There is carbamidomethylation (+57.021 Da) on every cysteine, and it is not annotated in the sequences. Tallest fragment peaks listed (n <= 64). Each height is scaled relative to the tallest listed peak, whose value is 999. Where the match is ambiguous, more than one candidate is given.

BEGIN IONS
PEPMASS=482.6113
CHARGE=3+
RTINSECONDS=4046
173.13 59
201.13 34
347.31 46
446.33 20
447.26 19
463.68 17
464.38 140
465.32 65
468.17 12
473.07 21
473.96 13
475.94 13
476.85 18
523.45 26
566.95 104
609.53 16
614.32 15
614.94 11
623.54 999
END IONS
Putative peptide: SLLSGVEKLSN[+0.9840]AVK, 0.80
Fragment ions:
y10(2+): 523.45
y11(2+): 566.95
y12(2+): 623.54
b2: 201.13
b9(2+): 464.38
a2: 173.13

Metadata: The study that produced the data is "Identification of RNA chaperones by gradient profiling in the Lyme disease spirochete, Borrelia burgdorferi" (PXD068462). The sample material stems from Borreliella burgdorferi. Gradient profiling of Borrelia burgdorferi lysate on a glycerol gradient to find RNA-binding proteins that co-sediment with small RNAs and nascent mRNAs. Proteins in each gradient fraction of one lysate were identified by label-free LC-MS/MS; candidate proteins were then tested for RNA chaperone activity in vitro. Sample details: run type: fraction series; strain: B31-5A4; material: cell lysate; medium: BSK-II medium; extract: glycerol gradient 10-40% fraction; fraction: fraction 7. Digest: trypsin. Instrument: LTQ Orbitrap Velos; fragmentation: CID. The fragment scans are low resolution (about ±0.5 m/z).